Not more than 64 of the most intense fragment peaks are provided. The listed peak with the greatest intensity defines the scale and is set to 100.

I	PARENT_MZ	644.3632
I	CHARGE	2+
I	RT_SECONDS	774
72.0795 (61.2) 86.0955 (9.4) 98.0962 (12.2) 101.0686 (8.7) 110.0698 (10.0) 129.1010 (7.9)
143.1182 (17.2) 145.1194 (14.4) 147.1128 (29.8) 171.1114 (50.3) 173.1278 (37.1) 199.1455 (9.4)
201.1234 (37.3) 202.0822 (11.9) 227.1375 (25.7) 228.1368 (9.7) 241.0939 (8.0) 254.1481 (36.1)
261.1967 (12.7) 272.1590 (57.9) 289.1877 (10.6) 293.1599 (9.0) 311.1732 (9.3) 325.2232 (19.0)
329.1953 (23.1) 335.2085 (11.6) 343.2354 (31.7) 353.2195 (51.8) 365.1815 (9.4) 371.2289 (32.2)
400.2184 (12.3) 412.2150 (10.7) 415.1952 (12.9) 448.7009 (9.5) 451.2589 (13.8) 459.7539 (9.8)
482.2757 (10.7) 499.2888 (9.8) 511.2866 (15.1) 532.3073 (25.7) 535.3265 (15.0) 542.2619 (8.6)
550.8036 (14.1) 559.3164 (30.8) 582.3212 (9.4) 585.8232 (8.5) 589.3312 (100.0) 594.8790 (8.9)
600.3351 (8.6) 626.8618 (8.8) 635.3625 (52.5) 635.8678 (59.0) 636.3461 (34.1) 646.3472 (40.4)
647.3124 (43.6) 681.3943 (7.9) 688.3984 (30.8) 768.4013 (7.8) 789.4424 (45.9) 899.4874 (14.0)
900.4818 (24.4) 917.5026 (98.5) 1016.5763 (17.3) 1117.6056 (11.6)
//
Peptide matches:
- VATVQTVGGSGALK (prob. 99%)
Modified residues: none
Chemical formula: C55H98N16O19
Calculated monoisotopic mass: 1286.7194 Da
Error: -5.9 ppm
Backbone bonds with an ion: 9 of 13
Fragment matches: 147.1128 is y1, 532.3073 is y6, 589.3312 is y7, 688.3984 is y8, 789.4424 is y9, 917.5026 is y10, 1016.5763 is y11, 1117.6056 is y12, 559.3164 is y12++, 171.1114 is b2, 272.1590 is b3, 371.2289 is b4, 499.2888 is b5, 600.3351 is b6, 900.4818 is b10, 129.1010 is y1-H2O, 899.4874 is y10-H2O, 550.8036 is y12-NH3++, 585.8232 is y13-H2O++, 254.1481 is b3-H2O, 353.2195 is b4-H2O, 582.3212 is b6-H2O, 681.3943 is b7-H2O, 143.1182 is a2, 343.2354 is a4, 635.3625 is prec-H2O++, 173.1278 is internal-TV-CO, 201.1234 is internal-TV, 202.0822 is internal-GGS, 400.2184 is internal-ATVQ, 72.0795 is Imm-V, 86.0955 is Imm-L/I, 635.8678 is prec-H2O++ M+1

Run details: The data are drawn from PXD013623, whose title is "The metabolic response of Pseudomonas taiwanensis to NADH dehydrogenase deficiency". Species sampled: Pseudomonas taiwanensis. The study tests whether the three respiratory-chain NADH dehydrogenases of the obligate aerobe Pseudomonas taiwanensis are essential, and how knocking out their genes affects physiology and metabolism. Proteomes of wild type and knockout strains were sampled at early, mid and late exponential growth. Recorded for this sample: strain: VLB120; material: cells. Cleavage enzyme: trypsin. MS used: 6550 iFunnel Q-TOF LC/MS.